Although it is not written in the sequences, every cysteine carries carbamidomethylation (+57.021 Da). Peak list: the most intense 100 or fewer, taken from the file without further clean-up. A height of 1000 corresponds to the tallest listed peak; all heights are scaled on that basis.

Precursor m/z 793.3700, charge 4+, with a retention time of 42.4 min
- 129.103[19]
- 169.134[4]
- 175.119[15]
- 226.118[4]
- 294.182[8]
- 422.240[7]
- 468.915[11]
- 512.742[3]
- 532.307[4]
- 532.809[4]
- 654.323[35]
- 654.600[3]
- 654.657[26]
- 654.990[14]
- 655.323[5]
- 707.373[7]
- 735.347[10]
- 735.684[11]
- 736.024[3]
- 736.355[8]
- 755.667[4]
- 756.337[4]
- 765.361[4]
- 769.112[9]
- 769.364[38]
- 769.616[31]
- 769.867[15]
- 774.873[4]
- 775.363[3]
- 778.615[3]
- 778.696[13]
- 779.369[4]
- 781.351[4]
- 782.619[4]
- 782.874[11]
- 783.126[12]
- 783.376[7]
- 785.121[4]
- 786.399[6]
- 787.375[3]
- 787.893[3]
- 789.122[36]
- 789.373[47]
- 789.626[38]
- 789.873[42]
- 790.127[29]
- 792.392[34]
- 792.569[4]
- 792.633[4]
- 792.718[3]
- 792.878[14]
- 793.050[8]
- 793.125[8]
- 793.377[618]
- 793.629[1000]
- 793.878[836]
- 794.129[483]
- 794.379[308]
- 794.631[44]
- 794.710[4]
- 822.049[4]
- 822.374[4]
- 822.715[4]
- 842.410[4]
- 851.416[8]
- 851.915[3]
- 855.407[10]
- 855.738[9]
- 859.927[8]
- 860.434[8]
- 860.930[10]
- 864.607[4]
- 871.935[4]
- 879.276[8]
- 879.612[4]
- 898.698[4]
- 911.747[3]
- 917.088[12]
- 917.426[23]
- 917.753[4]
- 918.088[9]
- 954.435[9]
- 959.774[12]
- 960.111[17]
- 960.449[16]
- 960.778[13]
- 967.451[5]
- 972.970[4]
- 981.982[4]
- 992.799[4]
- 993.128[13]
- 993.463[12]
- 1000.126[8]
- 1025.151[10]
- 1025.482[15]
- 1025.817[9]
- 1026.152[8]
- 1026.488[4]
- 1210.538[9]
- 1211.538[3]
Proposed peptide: PPVQGEVMEGADNQGAGEQGRPVRQNMYR
Assignment confidence: 90%
Chemical formula: C130H208N44O45S2; Monoisotopic mass: 3169.4782 Da; Mass error: -8.6 ppm; Explained intensity: 81%; Bond coverage: 10 of 28; Taxon: Homo sapiens; Stretches of unproven order: G5-V7, M8-E9, G10-D12, N13-Q14, G15-E18, Q19-Y28
Ion assignments: 175.119 is y1, 294.182 is b3, 422.240 is b4, 468.915 is y11+++, 654.323 is y17+++, 654.657 is y17+++ isotope, 654.990 is y17+++ 2nd isotope, 655.323 is y17+++ 3rd isotope, 707.373 is b7, 735.347 is y20+++, 735.684 is y20+++ isotope, 736.024 is y20+++ 2nd isotope, 736.355 is y20+++ 3rd isotope, 769.112 is y28++++, 789.122 is prec-NH3++++, 789.373 is prec-NH3++++ isotope, 789.626 is prec-NH3++++ 2nd isotope, 789.873 is prec-NH3++++ 3rd isotope, 793.377 is prec++++, 793.629 is prec++++ isotope, 793.878 is prec++++ 2nd isotope, 794.129 is prec++++ 3rd isotope, 822.049 is y22+++, 851.416 is y15-NH3++, 851.915 is y15-NH3++ isotope, 859.927 is y15++, 860.434 is y15++ isotope, 860.930 is y15++ 2nd isotope, 917.088 is y25+++, 917.426 is y25+++ isotope, 917.753 is y25+++ 2nd isotope, 918.088 is y25+++ 3rd isotope, 959.774 is y26+++, 960.111 is y26+++ isotope, 960.449 is y26+++ 2nd isotope, 960.778 is y26+++ 3rd isotope, 967.451 is b9, 992.799 is y27+++, 1025.151 is y28+++, 1025.482 is y28+++ isotope, 1025.817 is y28+++ 2nd isotope, 1026.152 is y28+++ 3rd isotope, 1210.538 is b12, 1211.538 is b12 isotope

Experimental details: Sample origin: Homo sapiens. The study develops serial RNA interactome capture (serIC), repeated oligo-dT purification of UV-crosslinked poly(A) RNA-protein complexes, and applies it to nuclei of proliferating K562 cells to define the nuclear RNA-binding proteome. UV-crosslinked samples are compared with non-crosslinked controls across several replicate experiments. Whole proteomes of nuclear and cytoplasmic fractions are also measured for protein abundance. Precursors were fragmented using HCD.